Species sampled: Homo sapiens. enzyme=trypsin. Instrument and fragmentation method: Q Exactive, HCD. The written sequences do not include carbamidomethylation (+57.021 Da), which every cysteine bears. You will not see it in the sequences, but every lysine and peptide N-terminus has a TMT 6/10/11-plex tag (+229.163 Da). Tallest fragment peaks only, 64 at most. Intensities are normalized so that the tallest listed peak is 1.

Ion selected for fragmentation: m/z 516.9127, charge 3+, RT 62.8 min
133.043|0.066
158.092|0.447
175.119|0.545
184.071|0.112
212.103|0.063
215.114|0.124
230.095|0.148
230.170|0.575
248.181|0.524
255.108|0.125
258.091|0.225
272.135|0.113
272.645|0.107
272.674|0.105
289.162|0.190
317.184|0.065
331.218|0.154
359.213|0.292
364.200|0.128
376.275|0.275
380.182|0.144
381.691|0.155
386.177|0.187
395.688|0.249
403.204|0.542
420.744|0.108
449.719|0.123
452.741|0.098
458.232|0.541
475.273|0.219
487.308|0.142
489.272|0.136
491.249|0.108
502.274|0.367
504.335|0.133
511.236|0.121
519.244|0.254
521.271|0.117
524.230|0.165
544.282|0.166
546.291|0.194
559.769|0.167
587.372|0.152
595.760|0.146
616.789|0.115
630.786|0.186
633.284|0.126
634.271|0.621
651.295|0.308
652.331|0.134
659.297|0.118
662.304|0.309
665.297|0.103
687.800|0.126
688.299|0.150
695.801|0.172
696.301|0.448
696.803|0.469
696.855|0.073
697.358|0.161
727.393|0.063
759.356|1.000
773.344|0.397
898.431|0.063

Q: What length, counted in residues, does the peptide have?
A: Residue count: 11.

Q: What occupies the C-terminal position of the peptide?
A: Arginine, R.

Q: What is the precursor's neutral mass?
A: The calculation (m/z − 1.00728) × 3 returns 1547.716 Da.

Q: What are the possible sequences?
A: ECDRPCVNGGR
P(correct): 99%

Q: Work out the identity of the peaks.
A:
mz,ion
175.119,y_1
289.162,y_3
403.204,y_4
502.274,y_5
662.304,y_6
759.356,y_7
380.182,y_7++
458.232,y_8++
595.760,y_10++
359.213,b_1
519.244,b_2
634.271,b_3
395.688,b_4++
524.230,b_6++
630.786,b_8++
659.297,b_9++
158.092,y_1-NH3
215.114,y_2-NH3
272.135,y_3-NH3
386.177,y_4-NH3
898.431,y_8-NH3
449.719,y_8-NH3++
773.344,b_4-NH3
331.218,a_1
491.249,a_2
511.236,precursor-NH3+++
230.095,int. PC-CO
258.091,int. PC
133.043,C(cam) immonium
230.170,whole tag

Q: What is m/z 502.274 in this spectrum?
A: At m/z 502.274: y_5, corresponding to the last 5 residues (VNGGR), charge 1+.

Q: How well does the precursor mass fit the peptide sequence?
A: Theoretical m/z 516.9118; mass error +1.7 ppm.

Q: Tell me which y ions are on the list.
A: y1, y3, y4, y5, y6, y7, y8 and y10.